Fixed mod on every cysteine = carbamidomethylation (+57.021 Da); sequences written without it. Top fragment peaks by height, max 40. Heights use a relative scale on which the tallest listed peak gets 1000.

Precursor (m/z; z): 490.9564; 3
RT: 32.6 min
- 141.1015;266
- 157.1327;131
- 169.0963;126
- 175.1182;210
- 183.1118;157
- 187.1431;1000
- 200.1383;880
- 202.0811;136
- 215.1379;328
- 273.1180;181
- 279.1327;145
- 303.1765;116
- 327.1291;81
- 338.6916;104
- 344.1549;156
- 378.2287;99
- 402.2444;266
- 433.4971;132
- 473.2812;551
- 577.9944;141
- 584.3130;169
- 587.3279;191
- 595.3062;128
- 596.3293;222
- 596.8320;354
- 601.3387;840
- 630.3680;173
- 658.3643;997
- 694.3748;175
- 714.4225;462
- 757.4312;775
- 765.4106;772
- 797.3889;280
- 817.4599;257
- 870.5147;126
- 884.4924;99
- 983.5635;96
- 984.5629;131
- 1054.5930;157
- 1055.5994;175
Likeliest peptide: RYVPAAVIQAVQR (confidence 0.99)
PTMs: none; Elemental formula: C66H111N21O17; Monoisotopic mass: 1469.8467 Da; Matched intensity: 41%; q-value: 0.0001; Taxon: Mycolicibacterium smegmatis; Neutral mass: 1469.847 Da; Stretches of unproven order: R1-A5
Fragment assignments:
658.3643: b6
601.3387: y5
757.4312: b7
473.2812: y4
714.4225: y6
402.2444: y3
175.1182: y1
587.3279: b5
630.3680: a6
584.3130: y5-NH3
870.5147: b8
303.1765: y2

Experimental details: The sample was taken from Mycolicibacterium smegmatis. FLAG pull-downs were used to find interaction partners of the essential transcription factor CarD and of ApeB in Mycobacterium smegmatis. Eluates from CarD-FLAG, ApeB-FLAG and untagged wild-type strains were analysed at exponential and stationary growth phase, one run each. Recorded for this sample: material: cells; genotype: ApeB-FLAG; treatment: anhydrotetracycline induction; dose: 10 ng/mL anhydrotetracycline; time: stationary phase (24 h); medium: Middlebrook 7H9 with 0.2% glycerol and 0.05% Tween 80; extract: anti-FLAG immunoprecipitation eluate. Protease: trypsin. Acquired on Orbitrap Fusion Lumos with HCD.